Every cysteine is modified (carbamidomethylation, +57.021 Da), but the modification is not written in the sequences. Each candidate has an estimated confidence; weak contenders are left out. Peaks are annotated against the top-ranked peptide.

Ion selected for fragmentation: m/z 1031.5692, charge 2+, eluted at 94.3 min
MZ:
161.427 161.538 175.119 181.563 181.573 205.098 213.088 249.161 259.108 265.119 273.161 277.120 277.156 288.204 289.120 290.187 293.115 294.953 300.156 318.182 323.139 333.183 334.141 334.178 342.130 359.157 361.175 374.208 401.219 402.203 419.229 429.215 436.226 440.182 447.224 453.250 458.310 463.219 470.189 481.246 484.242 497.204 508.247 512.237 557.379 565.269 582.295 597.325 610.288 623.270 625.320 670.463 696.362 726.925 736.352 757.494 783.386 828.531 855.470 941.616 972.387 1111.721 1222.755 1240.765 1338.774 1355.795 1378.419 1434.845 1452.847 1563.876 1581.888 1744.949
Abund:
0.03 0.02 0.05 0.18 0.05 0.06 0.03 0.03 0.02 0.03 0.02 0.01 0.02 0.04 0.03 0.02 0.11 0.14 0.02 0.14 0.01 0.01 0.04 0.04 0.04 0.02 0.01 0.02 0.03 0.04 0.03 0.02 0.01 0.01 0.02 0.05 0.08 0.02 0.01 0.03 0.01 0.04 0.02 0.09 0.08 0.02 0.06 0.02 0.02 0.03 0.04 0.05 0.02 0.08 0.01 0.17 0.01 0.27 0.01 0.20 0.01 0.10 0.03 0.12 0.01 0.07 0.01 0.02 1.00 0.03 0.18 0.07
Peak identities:
1452.847 → y12
828.531 → y7
941.616 → y8
1581.888 → y13
757.494 → y6
318.182 → b3
1240.765 → y10
293.115 → internal YE
1111.721 → y9
512.237 → internal PDEK[Acetyl]
458.310 → y3
557.379 → y4
726.925 → y12(2+)
1744.949 → y14
1355.795 → y11
205.098 → b2
582.295 → a5
175.119 → y1
453.250 → a4
670.463 → y5
342.130 → internal EPD
625.320 → internal PDEK[Acetyl]L
334.178 → internal GIY
288.204 → y2
265.119 → internal YE-CO
249.161 → internal IY-CO
1563.876 → y13-H2O
1222.755 → y10-H2O
481.246 → b4
213.088 → internal PD
290.187 → a3
696.362 → internal PDEK[Acetyl]LA
1434.845 → y12-H2O
610.288 → b5
463.219 → internal GIYE
277.156 → internal IY
300.156 → internal EK[Acetyl]
1338.774 → y11-NH3
Proposed peptides:
1. FGIYEPDEK[Acetyl]LASLVK[Acetyl]LR (confidence 0.90)
Chemical formula: C96H152N22O28
Calculated mass: 2061.1146 Da
Precursor error: +4.5 ppm
Bond coverage: 15 of 16
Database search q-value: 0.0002
Source protein: Glucose-signaling factor 2 (GSF2, Q04697)
Position in protein: 359-375
Order not shown by the fragments: F1-G2

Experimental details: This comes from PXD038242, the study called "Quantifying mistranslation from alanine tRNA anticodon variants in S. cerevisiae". This sample is of Saccharomyces cerevisiae origin. Enzyme: trypsin. Spectra were recorded on Orbitrap Eclipse using HCD fragmentation.